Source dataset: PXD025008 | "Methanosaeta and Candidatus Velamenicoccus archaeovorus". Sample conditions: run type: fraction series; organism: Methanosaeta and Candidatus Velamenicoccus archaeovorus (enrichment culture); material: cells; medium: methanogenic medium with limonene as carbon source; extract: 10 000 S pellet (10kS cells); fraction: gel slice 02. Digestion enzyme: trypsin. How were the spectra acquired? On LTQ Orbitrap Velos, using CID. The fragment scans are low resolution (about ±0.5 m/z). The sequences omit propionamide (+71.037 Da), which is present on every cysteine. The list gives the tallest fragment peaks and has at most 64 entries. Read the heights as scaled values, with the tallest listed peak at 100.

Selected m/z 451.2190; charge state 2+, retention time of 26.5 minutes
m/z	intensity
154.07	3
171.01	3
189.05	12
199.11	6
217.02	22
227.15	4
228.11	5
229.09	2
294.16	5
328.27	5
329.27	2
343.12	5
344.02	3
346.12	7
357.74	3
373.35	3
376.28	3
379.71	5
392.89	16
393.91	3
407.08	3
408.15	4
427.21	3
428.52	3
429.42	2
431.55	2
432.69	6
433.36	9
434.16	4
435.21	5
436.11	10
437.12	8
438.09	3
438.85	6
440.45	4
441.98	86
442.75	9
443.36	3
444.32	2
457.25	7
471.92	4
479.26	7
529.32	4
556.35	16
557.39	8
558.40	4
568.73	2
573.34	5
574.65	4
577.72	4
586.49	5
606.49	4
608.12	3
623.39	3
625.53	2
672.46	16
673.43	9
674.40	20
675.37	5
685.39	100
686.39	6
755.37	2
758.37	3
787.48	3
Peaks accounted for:
| m/z | ion |
|---|---|
| 189.05 | a2 |
| 199.11 | b2-H2O |
| 217.02 | b2 |
| 294.16 | y2 |
| 346.12 | b3 |
| 427.21 | b4-H2O |
| 441.98 | precursor-H2O++ |
| 457.25 | y3 |
| 556.35 | y4 |
| 557.39 | y4 M+1 |
| 685.39 | y5 |
| 686.39 | y5 M+1 |
| 755.37 | b6 |
Possible identities:
  SEEVYFK [99%]
Calculated mass: 900.4229 Da
Precursor mass error: +0.6 ppm
Share of listed intensity explained: 52%
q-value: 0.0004
Observed mass: 900.423 Da
Order not fixed by the main ion series: S1-E2